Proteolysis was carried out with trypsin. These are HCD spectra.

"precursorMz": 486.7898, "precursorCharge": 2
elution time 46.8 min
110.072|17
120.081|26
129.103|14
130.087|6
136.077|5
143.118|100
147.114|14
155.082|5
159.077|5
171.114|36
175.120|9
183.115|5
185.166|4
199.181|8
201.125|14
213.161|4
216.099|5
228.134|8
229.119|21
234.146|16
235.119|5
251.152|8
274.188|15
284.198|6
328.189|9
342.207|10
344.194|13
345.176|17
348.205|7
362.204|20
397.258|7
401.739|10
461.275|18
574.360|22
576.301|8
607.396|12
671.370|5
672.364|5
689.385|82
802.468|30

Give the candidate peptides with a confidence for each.
GLIDLVQSK, 99%

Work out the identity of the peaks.
129.103 [y1-H2O], 130.087 [y1-NH3], 143.118 [a2], 147.114 [y1], 171.114 [b2], 185.166 [internal-LV-CO], 201.125 [internal-ID-CO], 213.161 [internal-LV], 216.099 [internal-QS], 228.134 [internal-VQ], 229.119 [internal-ID], 234.146 [y2], 284.198 [b3], 328.189 [internal-DLV], 342.207 [internal-LID], 344.194 [y3-H2O], 345.176 [y3-NH3], 362.204 [y3], 401.739 [y7^2+], 461.275 [y4], 574.360 [y5], 671.370 [y6-H2O], 672.364 [y6-NH3], 689.385 [y6], 802.468 [y7]

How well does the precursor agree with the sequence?
The computed m/z is 486.7898; the error is therefore -0.1 ppm.

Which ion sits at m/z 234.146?
Peak at m/z 234.146, assigned y2: the last 2 residues (SK), charge 1+.